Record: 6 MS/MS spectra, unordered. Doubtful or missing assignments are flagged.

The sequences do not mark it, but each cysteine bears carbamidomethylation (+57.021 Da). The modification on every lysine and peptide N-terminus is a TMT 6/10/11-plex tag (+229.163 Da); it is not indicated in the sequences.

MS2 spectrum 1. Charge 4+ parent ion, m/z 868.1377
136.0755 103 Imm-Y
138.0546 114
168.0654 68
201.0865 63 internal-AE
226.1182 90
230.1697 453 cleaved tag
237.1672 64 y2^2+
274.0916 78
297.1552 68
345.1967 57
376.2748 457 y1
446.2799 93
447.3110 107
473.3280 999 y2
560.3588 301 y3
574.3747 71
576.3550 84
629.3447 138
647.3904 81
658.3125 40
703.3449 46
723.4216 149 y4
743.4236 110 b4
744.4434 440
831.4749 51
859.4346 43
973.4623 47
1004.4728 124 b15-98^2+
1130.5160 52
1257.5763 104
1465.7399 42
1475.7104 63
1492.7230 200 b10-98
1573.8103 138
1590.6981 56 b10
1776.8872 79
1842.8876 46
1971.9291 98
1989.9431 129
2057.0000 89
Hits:
1. IERDS[Phospho]REHEEPTTSEMAEET[Phospho]YSPK, probability 0.55
2. IERDS[Phospho]REHEEPTTS[Phospho]EMAEETYSPK, probability 0.15
3. IERDS[Phospho]REHEEPT[Phospho]TSEMAEETYSPK, probability 0.10
4. IERDS[Phospho]REHEEPTT[Phospho]SEMAEETYSPK, probability 0.10
5. none of these, probability 0.10
Same sequence; the site is what is uncertain.

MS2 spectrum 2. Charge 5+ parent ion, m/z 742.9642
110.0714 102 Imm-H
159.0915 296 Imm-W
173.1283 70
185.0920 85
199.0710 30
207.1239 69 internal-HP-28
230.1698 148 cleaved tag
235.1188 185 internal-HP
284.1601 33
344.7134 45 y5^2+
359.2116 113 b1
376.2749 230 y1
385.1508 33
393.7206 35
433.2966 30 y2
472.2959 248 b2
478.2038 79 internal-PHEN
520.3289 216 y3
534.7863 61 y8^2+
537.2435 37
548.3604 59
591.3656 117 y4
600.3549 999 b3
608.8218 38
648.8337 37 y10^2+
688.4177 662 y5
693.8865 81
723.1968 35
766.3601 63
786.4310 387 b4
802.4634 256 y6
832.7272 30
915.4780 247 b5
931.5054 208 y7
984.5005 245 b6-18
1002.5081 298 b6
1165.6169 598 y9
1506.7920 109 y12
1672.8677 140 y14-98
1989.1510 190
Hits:
1. EIQWESLTTSAAEGAHPS[Phospho]PLMPHENPASGK, probability 0.95
PTMs: phosphorylation on S18; Intensity explained: 88%; Residues the ladder does not order: L7-S18, P19-L20

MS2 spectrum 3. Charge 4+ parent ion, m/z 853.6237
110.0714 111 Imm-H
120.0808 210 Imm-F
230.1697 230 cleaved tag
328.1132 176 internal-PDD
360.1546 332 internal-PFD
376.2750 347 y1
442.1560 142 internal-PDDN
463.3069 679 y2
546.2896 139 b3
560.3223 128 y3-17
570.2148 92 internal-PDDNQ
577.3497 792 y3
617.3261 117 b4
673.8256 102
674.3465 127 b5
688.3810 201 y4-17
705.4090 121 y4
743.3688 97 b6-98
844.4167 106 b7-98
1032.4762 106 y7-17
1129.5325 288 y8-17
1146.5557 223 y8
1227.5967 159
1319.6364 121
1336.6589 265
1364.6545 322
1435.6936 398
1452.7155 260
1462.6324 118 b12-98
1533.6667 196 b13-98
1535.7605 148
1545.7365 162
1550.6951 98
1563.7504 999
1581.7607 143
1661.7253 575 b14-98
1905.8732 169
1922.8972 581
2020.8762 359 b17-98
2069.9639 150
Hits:
1. MGQAGS[Phospho]TIS[Phospho]NSHAQPFDFPDDNQNSK, probability 0.35
2. MGQAGS[Phospho]TISNS[Phospho]HAQPFDFPDDNQNSK, probability 0.30
3. MGQAGST[Phospho]IS[Phospho]NSHAQPFDFPDDNQNSK, probability 0.15
4. MGQAGST[Phospho]ISNS[Phospho]HAQPFDFPDDNQNSK, probability 0.10
Same sequence; the site is what is uncertain.

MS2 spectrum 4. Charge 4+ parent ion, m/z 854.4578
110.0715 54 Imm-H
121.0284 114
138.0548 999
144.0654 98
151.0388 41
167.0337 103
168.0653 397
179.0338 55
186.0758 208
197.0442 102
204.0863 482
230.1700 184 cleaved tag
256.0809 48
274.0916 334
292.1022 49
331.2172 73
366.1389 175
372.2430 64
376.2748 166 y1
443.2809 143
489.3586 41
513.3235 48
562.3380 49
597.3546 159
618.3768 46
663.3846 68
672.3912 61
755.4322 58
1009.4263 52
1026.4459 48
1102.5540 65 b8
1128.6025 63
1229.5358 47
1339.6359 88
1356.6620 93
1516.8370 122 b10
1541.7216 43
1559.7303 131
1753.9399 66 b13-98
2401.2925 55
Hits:
1. STAQQELDGKPAS[Phospho]PTPVIVASHTANK, probability 0.35
2. STAQQELDGKPASPTPVIVAS[Phospho]HTANK, probability 0.10
3. STAQQELDGKPASPT[Phospho]PVIVASHTANK, probability 0.10
4. STAQQELDGKPASPTPVIVASHT[Phospho]ANK, probability 0.05
5. none of these, probability 0.40
Same sequence; the site is what is uncertain.

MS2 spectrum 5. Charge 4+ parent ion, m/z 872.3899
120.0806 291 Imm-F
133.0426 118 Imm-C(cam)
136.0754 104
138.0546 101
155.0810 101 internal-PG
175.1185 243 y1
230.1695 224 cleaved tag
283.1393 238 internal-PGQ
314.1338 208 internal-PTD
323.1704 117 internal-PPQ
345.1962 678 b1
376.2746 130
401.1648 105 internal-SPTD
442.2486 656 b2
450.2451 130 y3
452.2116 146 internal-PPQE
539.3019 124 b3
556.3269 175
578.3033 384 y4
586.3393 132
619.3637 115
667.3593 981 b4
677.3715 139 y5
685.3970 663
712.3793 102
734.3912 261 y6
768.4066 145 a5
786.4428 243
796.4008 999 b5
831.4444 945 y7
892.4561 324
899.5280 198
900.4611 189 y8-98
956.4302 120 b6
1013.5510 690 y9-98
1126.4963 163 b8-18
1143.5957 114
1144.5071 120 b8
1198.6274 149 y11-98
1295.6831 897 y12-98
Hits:
1. DPPQECSTFSPTDSGEEPGQLS[Phospho]PGVQFQR, probability 0.99
PTMs: phosphorylation on S22; Intensity explained: 80%; Residues the ladder does not order: S7-T8, F9-S22, F27-Q28

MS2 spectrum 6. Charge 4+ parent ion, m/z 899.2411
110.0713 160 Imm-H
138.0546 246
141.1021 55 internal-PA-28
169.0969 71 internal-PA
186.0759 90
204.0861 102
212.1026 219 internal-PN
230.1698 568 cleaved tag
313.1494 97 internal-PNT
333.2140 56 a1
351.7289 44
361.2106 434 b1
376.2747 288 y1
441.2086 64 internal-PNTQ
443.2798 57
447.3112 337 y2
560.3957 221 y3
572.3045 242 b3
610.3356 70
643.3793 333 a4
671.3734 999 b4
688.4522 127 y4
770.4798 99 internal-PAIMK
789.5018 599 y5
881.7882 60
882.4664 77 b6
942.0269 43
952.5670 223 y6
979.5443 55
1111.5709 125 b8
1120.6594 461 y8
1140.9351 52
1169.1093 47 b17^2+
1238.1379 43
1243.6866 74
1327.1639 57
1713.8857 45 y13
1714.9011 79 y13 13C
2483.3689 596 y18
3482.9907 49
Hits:
1. MPNVPNTQPAIMKPTEEHPAYTQIAK, probability 0.99
PTMs: only the fixed ones; Intensity explained: 86%; Residues the ladder does not order: P2-N3, P5-N6, T7-Q8, P9-K13, P14-E17, P19-A20

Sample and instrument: The origin of the sample is Homo sapiens. Urea lysis, reduction/alkylation, trypsin digestion, TMT 10-plex labelling, high-pH reversed-phase fractionation (24 global, 12 Fe3+-IMAC phospho fractions), nano C18 LC on Q Exactive, data-dependent HCD top 12. The digest was prepared with trypsin. Measured on Q Exactive. Charge deconvolution was applied to those fragments whose charge was readable.